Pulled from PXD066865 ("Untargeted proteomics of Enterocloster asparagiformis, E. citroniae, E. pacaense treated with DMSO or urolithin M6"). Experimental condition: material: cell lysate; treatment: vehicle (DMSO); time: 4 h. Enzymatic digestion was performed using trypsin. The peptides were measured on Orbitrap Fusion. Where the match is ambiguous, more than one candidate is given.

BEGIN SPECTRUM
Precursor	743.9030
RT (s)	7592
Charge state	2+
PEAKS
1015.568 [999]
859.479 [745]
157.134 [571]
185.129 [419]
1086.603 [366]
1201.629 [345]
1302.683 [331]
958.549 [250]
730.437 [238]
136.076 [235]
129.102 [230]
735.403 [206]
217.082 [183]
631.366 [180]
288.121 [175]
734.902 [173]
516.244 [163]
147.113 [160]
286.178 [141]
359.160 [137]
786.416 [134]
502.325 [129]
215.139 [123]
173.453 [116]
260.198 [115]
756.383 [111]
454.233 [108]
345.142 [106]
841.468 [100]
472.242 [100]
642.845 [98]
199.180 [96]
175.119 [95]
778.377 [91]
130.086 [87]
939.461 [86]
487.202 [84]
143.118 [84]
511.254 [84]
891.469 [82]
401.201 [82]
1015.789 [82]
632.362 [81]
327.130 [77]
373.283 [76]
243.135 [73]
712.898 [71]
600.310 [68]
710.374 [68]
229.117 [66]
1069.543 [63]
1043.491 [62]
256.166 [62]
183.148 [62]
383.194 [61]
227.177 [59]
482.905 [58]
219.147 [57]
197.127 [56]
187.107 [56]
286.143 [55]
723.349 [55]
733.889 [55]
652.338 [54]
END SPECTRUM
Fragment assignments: 147.113 is y1 +K, 260.198 is y2 +L, 373.283 is y3 +L, 502.325 is y4 +E, 631.366 is y5 +E, 730.437 is y6 +V, 859.479 is y7 +E, 958.549 is y8 +V, 1015.568 is y9 +G, 1086.603 is y10 +A, 1201.629 is y11 +D, 1302.683 is y12 +T, 185.129 is b2 +AL, 286.178 is b3 +T, 401.201 is b4 +D, 472.242 is b5 +A, 129.102 is y1-H2O, 130.086 is y1-NH3, 841.468 is y7-H2O, 642.845 is y12-H2O++, 383.194 is b4-H2O, 454.233 is b5-H2O, 511.254 is b6-H2O, 157.134 is a2, 734.902 is precursor-H2O++, 197.127 is LT-H2O internal, 199.180 is LL-CO internal, 215.139 is LT internal, 217.082 is TD internal, 227.177 is LL internal, 229.117 is VE internal, 243.135 is EL internal, 288.121 is TDA internal, 345.142 is TDAG internal, 487.202 is EVEE internal, 735.403 is precursor-H2O++ M+1
Possible peptides: {"ALTDAGVEVEELLK": 0.99}
PTMs: none; Formula: C65H111N15O24; Calculated monoisotopic mass: 1485.7926 Da; Precursor mass error: -0.8 ppm; Cleavages seen: 12 of 13; From protein: D-galactose/methyl-galactoside binding periplasmic protein MglB (ABID13_000051, A0A3E2VFC3); Position in protein: 236-249; Precursor neutral mass: 1485.791 Da